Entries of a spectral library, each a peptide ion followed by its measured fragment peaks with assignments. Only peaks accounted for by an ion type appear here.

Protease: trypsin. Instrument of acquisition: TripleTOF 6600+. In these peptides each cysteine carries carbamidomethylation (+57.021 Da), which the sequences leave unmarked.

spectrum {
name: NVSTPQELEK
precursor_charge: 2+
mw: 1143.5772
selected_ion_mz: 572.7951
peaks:
(931.471 100) [y8+], (186.123 60) [a2+], (214.118 35) [b2+], (743.393 27) [y6+], (844.437 16) [y7+],
(384.188 5) [b4-H2O+], (913.465 4) [y8-H2O+], (283.138 3) [b3-H2O+], (563.788 3) [precursor-H2O++], (301.148 3) [b3+],
(147.115 2) [y1+], (226.118 2) [internal-PQ], (372.197 2) [y6++], (389.240 2) [y3+], (597.282 2) [internal-PQELE],
(500.273 1) [y4-H2O+], (518.286 1) [y4+]
}
Posterior probability: 0.99